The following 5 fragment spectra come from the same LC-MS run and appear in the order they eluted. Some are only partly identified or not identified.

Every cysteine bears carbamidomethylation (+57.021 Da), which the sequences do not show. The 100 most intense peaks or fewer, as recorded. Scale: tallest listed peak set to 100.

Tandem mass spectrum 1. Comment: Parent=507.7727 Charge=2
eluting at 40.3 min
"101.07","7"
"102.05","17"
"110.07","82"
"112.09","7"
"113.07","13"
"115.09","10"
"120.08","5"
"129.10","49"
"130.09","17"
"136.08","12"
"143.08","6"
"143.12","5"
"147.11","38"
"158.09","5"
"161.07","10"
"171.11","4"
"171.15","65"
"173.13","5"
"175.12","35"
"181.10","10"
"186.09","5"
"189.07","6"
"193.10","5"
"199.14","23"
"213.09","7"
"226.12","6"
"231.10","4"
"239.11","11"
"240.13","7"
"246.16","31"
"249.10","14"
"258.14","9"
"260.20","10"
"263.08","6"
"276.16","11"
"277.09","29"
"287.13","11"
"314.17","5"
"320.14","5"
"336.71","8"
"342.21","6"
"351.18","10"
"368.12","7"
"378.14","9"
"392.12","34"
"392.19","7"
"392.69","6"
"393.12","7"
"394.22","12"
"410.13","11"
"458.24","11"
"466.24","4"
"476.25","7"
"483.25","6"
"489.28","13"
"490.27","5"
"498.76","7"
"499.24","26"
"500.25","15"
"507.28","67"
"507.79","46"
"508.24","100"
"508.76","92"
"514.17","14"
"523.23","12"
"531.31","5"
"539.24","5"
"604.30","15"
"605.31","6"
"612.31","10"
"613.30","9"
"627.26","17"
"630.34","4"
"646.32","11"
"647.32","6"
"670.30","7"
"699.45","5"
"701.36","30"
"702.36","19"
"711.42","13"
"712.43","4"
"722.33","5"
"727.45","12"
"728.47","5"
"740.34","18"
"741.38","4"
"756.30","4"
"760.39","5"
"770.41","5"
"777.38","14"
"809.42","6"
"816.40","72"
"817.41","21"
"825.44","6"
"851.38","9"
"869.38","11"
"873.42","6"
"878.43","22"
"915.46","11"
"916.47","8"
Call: VVDAQHAFK
Conf.: 85%
Molecular formula: C46H71N13O13
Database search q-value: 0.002
Residues whose order the peaks leave open: Q5-F8
Explained peaks:
y1: 147.11
y5: 630.34
y6: 701.36
y6²⁺: 351.18
y7: 816.40
y8: 915.46
y8²⁺: 458.24
b2: 199.14
b3: 314.17
y1-H2O: 129.10
y1-NH3: 130.09
y5-NH3: 613.30
a2: 171.15
parent-H2O²⁺: 498.76
imm. Q: 101.07
imm. H: 110.07
imm. F: 120.08
y6 M+1: 702.36
y7 M+1: 817.41
y8 M+1: 916.47
Probable second peptide in the scan: HTCDLLEK, charge 2, m/z 508.25; its peaks: b2 239.11, y2 276.16, b4 514.17, b5 627.26, b6 740.34, y6 777.38, b7 869.38, y7 878.43

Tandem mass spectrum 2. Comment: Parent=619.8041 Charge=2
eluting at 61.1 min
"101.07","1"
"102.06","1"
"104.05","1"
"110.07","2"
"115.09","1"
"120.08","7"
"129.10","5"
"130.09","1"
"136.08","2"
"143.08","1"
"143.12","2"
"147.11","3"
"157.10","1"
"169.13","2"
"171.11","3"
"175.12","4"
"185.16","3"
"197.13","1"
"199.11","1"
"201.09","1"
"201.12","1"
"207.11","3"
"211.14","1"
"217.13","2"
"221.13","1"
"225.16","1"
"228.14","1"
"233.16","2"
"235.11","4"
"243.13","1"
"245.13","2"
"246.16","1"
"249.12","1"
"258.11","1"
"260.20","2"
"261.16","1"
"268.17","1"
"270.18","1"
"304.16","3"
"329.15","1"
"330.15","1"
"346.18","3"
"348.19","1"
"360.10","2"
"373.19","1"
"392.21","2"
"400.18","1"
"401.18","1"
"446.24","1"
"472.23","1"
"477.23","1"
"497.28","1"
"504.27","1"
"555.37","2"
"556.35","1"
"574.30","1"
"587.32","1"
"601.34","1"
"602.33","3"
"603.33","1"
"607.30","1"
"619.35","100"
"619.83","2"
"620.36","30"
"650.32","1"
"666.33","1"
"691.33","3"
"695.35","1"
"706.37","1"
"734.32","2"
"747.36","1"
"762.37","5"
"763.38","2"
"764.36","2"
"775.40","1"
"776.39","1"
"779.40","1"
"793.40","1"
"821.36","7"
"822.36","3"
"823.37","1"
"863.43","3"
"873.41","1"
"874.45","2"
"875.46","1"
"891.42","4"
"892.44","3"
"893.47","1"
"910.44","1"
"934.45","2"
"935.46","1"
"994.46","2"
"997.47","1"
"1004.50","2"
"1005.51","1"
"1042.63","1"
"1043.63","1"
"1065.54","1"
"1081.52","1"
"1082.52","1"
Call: GVFLSCQAEAR as its M+1 isotope
Conf.: 90%
Molecular formula: C52H84N16O17S
Residues whose order the peaks leave open: G1-V2, A8-E9
Explained peaks:
y1: 175.12
y2: 246.16
y4: 446.24
y5: 574.30
y6: 734.32
y7: 821.36
y8: 934.45
y9: 1081.52
b2: 157.10
b3: 304.16
b5: 504.27
a2: 129.10
internal QAE: 329.15
internal FLS: 348.19
internal QAEA: 400.18
imm. Q: 101.07
imm. E: 102.06
imm. F: 120.08
y7 M+1: 822.36
y7 M+2: 823.37
y9 M+1: 1082.52

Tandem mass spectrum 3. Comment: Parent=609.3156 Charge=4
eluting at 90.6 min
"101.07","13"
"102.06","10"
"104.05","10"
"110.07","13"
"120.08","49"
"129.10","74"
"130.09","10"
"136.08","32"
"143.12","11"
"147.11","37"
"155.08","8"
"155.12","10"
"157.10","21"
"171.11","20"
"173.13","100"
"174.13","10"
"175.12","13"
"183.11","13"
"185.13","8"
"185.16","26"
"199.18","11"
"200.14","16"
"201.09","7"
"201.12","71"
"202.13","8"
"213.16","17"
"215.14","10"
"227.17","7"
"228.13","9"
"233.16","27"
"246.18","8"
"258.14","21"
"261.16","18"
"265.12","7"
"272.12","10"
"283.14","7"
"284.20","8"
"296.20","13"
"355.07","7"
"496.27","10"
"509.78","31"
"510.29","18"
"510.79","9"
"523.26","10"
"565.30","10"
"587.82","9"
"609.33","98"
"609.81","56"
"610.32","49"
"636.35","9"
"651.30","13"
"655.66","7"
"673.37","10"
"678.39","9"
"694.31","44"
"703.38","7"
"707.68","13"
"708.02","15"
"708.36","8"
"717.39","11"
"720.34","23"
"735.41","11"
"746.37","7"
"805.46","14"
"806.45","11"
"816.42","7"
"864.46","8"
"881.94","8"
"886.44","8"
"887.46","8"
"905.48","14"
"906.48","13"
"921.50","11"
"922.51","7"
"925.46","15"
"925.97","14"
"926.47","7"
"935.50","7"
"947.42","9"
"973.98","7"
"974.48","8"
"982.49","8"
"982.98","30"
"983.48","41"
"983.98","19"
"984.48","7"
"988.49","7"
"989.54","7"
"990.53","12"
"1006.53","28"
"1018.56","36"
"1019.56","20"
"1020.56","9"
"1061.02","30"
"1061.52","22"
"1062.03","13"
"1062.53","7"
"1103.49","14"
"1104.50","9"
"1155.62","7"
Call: unknown

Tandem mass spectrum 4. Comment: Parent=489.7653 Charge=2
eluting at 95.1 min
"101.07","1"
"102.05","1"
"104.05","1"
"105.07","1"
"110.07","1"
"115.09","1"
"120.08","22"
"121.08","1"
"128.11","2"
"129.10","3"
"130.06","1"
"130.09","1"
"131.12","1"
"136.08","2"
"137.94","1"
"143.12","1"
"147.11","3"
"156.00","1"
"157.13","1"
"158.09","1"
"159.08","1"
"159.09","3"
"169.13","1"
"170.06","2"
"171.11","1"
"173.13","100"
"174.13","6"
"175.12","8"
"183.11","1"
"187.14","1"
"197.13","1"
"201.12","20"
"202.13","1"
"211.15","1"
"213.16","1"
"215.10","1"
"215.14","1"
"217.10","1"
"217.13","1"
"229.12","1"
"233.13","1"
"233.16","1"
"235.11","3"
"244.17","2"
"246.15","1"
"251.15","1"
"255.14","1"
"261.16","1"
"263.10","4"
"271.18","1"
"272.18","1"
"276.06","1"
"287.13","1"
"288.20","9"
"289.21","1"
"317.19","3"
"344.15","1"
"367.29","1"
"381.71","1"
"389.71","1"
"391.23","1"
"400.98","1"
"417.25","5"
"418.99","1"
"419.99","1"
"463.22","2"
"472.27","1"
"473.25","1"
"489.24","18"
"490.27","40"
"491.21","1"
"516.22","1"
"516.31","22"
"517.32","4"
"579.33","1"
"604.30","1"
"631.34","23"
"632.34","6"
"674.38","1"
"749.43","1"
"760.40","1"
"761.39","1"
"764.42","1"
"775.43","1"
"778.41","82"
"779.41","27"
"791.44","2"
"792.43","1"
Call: SIFDVEIR
Conf.: 95%
Molecular formula: C44H71N11O14
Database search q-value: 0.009
Residues whose order the peaks leave open: S1-I2
Explained peaks:
y1: 175.12
y2: 288.20
y3: 417.25
y4: 516.31
y5: 631.34
y6: 778.41
y6²⁺: 389.71
b2: 201.12
b4: 463.22
y1-NH3: 158.09
y2-NH3: 271.18
y6-H2O: 760.40
b2-H2O: 183.11
a2: 173.13
internal DV: 215.10
internal FD-CO: 235.11
internal IF: 261.16
internal FD: 263.10
internal FDVE: 491.21
imm. E: 102.05
imm. F: 120.08
imm. F M+1: 121.08
a2 M+1: 174.13
b2 M+1: 202.13
y2 M+1: 289.21
y4 M+1: 517.32
y5 M+1: 632.34
y6 M+1: 779.41

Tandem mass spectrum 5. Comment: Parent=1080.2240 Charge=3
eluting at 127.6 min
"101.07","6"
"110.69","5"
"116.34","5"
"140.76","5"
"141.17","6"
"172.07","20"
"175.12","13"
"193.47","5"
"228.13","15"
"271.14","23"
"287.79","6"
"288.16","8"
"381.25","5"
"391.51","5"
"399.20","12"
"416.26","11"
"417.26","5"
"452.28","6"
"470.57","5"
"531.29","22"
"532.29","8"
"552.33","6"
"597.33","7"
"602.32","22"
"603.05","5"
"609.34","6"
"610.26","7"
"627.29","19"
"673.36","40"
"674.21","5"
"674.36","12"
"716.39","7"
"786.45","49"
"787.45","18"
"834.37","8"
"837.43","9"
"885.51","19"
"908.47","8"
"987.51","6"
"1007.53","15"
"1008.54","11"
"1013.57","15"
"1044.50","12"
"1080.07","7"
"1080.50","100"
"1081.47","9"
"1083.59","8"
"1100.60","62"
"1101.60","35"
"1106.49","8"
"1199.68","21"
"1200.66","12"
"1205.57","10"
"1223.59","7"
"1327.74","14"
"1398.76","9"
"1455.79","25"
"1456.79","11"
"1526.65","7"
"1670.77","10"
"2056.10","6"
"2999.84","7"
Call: GNVQPMPIAVTDFQGDIGAQVSQVIAADLQR
Conf.: 50%
Other contenders: GNVQPMPIAVTDFQGDLGAQVSQVIAADLQR (confidence 50%)
I/L variants: identical fragment masses.
Explained peaks (first sequence):
y1: 175.12
y3: 416.26
y4: 531.29
y5: 602.32
y6: 673.36
y7: 786.45
y8: 885.51
y9: 1013.57
y10: 1100.60
y11: 1199.68
y12: 1327.74
y13: 1398.76
y14: 1455.79
b2: 172.07
b3: 271.14
b4: 399.20
b6: 627.29
b8: 837.43
b9: 908.47
b10: 1007.53
b16: 1670.77
y10-NH3: 1083.59
b6-NH3: 610.26
internal VQ: 228.13
internal PMPIAV: 609.34
imm. Q: 101.07
y3 M+1: 417.26
y4 M+1: 532.29
y6 M+1: 674.36
y7 M+1: 787.45
b10 M+1: 1008.54
y14 M+1: 1456.79
Probable second peptide in the scan: VEQYCGALNAVPIEIVGEGAALAEADALAAQK, charge 3, m/z 1081.22; its peaks: y7 716.39, y10 987.51, b10 1106.49, b11 1205.57

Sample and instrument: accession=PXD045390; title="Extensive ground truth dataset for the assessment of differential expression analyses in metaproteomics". Digestion protease: trypsin. Spectra from Orbitrap Exploris 480, fragmentation method HCD.